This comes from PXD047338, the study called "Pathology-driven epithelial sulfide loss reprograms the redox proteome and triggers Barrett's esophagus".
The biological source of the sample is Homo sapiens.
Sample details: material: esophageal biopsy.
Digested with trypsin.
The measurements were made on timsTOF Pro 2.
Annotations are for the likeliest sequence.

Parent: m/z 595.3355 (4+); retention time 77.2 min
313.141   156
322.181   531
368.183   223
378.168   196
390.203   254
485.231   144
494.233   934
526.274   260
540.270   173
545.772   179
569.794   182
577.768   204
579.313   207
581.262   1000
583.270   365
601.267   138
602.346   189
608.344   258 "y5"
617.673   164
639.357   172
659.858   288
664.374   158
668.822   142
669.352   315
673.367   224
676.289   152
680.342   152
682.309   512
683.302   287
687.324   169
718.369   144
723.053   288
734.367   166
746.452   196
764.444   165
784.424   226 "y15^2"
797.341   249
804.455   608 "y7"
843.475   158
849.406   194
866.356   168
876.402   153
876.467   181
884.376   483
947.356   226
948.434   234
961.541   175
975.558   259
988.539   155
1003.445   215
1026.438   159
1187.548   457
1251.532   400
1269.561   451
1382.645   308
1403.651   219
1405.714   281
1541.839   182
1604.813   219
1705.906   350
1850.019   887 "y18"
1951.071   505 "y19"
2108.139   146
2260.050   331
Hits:
#1 LVGGTTPGKGGQTHLGLPVFNTVK | 60%
Likely also present: EM[+15.9949]YKTDLEKDIISDTSGDFR [z=4] - y4 494.233, y5 581.262, y6 682.309, y7 797.341, y8 884.376, b8 1026.438, b10 1269.561, b11 1382.645